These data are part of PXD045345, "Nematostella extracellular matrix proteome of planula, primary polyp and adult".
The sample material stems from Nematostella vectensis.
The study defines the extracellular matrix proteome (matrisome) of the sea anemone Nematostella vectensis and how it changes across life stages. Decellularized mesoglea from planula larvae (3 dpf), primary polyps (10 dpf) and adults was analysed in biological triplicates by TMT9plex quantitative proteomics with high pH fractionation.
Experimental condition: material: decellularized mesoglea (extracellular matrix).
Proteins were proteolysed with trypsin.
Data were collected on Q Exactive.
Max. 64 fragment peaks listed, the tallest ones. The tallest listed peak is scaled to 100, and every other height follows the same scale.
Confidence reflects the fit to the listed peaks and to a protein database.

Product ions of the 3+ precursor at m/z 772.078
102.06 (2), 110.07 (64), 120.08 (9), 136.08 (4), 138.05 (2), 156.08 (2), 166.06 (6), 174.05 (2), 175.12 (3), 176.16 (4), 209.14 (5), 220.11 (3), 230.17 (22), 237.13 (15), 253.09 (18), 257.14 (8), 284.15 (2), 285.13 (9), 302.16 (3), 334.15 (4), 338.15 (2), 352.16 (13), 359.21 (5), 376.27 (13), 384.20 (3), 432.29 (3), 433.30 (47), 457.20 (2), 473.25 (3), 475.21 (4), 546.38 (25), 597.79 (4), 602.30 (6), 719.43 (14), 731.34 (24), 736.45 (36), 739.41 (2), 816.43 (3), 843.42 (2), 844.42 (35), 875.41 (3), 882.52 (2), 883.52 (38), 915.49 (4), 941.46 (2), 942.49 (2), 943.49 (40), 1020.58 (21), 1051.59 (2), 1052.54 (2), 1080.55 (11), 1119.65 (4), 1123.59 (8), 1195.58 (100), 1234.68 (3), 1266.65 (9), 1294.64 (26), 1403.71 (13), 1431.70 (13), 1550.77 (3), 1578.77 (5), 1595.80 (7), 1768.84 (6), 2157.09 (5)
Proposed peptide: [TMT6plex]-ENEELVHDVHFW[Trp->Kynurenin]IGK[TMT6plex]
Match confidence: 0.90
Modified residues: a TMT 6/10/11-plex tag on the N-terminus, oxidation to kynurenine on W12 and a TMT 6/10/11-plex tag on K15
Matched intensity: 89%
Bonds covered: 14 of 14
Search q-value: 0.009
Protein's organism: Nematostella vectensis
Fragment matches: imm. E = 102.06, imm. H = 110.07, imm. F = 120.08, internal VH-CO = 209.14, whole tag = 230.17, internal VH = 237.13, internal HD = 253.09, internal HF-CO = 257.14, internal HF = 285.13, internal FW[Trp->Kynurenin] = 338.15, internal VHD = 352.16, b1 = 359.21, y1 = 376.27, internal VHF = 384.20, y2 = 433.30, b2 = 473.25, internal HFW[Trp->Kynurenin] = 475.21, y3 = 546.38, b3 = 602.30, y4-NH3 = 719.43, b4 = 731.34, y4 = 736.45, a5 = 816.43, b5 = 844.42, y5 = 883.52, a6 = 915.49, b13++ = 941.46, b6 = 943.49, y6 = 1020.58, b7 = 1080.55, y7 = 1119.65, b8 = 1195.58, y8 = 1234.68, a9 = 1266.65, b9 = 1294.64, a10 = 1403.71, b10 = 1431.70, a11 = 1550.77, b11 = 1578.77, b12 = 1768.84